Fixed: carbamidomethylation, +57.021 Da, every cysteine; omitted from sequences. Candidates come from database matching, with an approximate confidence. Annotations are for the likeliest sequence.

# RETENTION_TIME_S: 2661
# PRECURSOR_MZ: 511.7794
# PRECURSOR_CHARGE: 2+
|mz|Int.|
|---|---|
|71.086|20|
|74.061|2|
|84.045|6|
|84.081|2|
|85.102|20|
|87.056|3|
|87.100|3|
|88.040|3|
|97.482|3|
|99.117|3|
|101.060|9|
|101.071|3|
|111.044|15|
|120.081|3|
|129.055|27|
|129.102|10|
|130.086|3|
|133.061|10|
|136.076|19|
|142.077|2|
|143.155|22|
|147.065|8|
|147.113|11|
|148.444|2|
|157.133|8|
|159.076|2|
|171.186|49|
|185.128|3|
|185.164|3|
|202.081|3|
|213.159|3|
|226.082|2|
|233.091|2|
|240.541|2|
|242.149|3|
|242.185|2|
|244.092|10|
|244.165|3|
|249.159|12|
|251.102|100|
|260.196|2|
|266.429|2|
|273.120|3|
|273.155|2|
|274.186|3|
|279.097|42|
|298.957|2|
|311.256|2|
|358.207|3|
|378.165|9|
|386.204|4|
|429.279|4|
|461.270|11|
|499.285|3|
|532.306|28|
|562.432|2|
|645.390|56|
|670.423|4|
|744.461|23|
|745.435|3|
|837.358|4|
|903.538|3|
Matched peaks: 147.113 (y1 +K) | 260.196 (y2 +L) | 461.270 (y4 +SN) | 532.306 (y5 +A) | 645.390 (y6 +L) | 744.461 (y7 +V) | 279.097 (b2 +DY) | 378.165 (b3 +V) | 129.102 (y1-H2O) | 130.086 (y1-NH3) | 242.185 (y2-H2O) | 88.040 (a1) | 251.102 (a2) | 157.133 (internal LA-CO) | 159.076 (internal AS) | 185.128 (internal LA) | 185.164 (internal VL-CO) | 202.081 (internal SN) | 213.159 (internal VL) | 273.120 (internal ASN) | 386.204 (internal LASN) | 84.081 (Imm-K-NH3) | 87.056 (Imm-N) | 136.076 (Imm-Y)
Sequence: DYVLASNLK
Confidence in the match: 0.99
Mods: none; Chemical formula: C46H75N11O15; Calculated monoisotopic mass: 1021.5444 Da; Error: -0.2 ppm; Explained intensity: 56%; Cleavages seen: 6 of 8; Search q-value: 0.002; Species: Paramecium tetraurelia; Precursor neutral mass: 1021.544 Da; Residues whose order the peaks leave open: D1-Y2, S6-N7

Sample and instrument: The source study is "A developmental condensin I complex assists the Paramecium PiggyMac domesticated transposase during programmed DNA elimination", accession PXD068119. The material is from Paramecium tetraurelia. The digestion used trypsin. Note that the instrument was timsTOF Pro 2.